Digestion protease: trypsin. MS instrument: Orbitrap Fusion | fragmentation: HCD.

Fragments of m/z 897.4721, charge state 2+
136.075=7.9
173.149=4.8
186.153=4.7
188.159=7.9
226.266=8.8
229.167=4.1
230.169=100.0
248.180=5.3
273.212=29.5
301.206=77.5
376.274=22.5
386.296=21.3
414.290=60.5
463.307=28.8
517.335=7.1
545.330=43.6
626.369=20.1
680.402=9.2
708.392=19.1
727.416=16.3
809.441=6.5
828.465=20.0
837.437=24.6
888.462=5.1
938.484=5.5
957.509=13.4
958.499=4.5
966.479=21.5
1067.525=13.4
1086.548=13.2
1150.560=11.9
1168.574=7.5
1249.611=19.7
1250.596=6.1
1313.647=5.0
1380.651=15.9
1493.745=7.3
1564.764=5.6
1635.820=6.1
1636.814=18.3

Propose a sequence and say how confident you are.
(+229.16)-AIMYEETTYSK(+229.16), high, 99%

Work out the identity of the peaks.
136.075 is Imm-Y, 230.169 is whole tag, 273.212 is a1, 301.206 is b1, 376.274 is y1, 386.296 is a2, 414.290 is b2, 463.307 is y2, 517.335 is a3, 545.330 is b3, 626.369 is y3, 680.402 is a4, 708.392 is b4, 727.416 is y4, 809.441 is a5, 828.465 is y5, 837.437 is b5, 888.462 is prec-H2O(2+), 938.484 is a6, 957.509 is y6, 966.479 is b6, 1067.525 is b7, 1086.548 is y7, 1150.560 is b8-H2O, 1168.574 is b8, 1249.611 is y8, 1380.651 is y9, 1493.745 is y10

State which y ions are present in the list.
y1, y2, y3, y4, y5, y6, y7, y8, y9 and y10.

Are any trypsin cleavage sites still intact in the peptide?
It has none.

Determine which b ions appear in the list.
b1, b2, b3, b4, b5, b6, b7 and b8.